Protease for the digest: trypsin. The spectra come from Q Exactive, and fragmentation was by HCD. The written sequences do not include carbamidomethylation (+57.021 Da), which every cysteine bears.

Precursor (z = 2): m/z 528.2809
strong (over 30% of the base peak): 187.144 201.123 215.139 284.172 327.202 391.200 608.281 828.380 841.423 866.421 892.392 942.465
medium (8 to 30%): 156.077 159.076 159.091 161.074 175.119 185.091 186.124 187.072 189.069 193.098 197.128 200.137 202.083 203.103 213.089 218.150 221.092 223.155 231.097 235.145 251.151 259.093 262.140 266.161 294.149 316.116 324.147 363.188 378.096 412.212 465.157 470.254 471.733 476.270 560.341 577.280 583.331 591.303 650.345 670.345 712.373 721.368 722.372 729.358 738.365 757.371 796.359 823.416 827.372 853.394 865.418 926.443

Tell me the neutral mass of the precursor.
Using (m/z − 1.00728) × 2, the mass is 1054.547 Da.

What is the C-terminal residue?
Lysine (K)

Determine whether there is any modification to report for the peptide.
No modification to report.

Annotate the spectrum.
284.172 → y2 +HK
470.254 → y3 +W
583.331 → y4 +L
712.373 → y5 +E
841.423 → y6 +E
942.465 → y7 +T
471.733 → y7 2+
215.139 → b2 +IT
266.161 → y2-H2O
823.416 → y6-H2O
412.212 → y6-H2O 2+
197.128 → b2-H2O
187.144 → a2
159.091 → immonium W

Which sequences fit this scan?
{"ITEELWHK": 0.99}

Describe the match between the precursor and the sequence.
Using the theoretical m/z of 528.2796, one obtains an error of +2.4 ppm.